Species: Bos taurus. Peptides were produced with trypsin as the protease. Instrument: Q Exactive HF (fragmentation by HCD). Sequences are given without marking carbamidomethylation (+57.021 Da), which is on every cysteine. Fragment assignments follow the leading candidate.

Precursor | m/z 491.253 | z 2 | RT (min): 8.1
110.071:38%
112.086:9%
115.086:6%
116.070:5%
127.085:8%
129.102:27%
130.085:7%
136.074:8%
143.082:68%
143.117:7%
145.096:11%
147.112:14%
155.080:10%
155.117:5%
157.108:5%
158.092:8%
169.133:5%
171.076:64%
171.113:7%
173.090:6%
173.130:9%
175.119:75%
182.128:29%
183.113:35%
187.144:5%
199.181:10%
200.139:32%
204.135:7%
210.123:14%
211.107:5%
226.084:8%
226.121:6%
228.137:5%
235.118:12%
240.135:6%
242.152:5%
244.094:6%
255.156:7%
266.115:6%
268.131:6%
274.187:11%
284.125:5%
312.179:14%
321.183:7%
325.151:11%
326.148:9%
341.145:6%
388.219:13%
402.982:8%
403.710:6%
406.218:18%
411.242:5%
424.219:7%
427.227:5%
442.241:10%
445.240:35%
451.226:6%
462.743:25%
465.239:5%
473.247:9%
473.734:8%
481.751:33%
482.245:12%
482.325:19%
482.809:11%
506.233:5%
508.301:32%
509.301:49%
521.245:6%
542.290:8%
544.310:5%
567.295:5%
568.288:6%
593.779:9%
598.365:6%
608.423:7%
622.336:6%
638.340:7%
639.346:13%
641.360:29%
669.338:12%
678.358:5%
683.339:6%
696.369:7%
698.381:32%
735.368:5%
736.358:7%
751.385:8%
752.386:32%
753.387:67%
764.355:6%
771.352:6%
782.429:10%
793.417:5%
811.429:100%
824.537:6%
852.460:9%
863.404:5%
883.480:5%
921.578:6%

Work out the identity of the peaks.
[(811.429, "y9"), (143.082, "a2"), (171.076, "b2"), (445.240, "y5"), (698.381, "y8"), (641.360, "y7"), (129.102, "y1-H2O"), (462.743, "y10 2+"), (406.218, "y9 2+"), (147.112, "y1"), (312.179, "y7-H2O 2+"), (388.219, "y4"), (482.245, "precursor-H2O 2+"), (130.085, "y1-NH3"), (424.219, "int P(ox)GPVG"), (321.183, "y7 2+"), (204.135, "y2"), (341.145, "b4"), (266.115, "b3-H2O"), (268.131, "int P(ox)GP"), (793.417, "y9-H2O"), (544.310, "y6"), (427.227, "y5-H2O"), (284.125, "b3")]

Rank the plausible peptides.
GP(ox)P(ox)GPVGPSGK
Estimated confidence: 90%
Runners-up: none

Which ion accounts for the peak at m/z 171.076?
You are looking at b2 at m/z 171.076, which corresponds to the first 2 residues (GP), charge 1+.

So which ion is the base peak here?
The peak at m/z 811.429 is the ion y9, which here means the last 9 residues (PGPVGPSGK), charge 1+.

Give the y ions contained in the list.
y1, y2, y4, y5, y6, y7, y8, y9 and y10.

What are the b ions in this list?
b2, b3 and b4.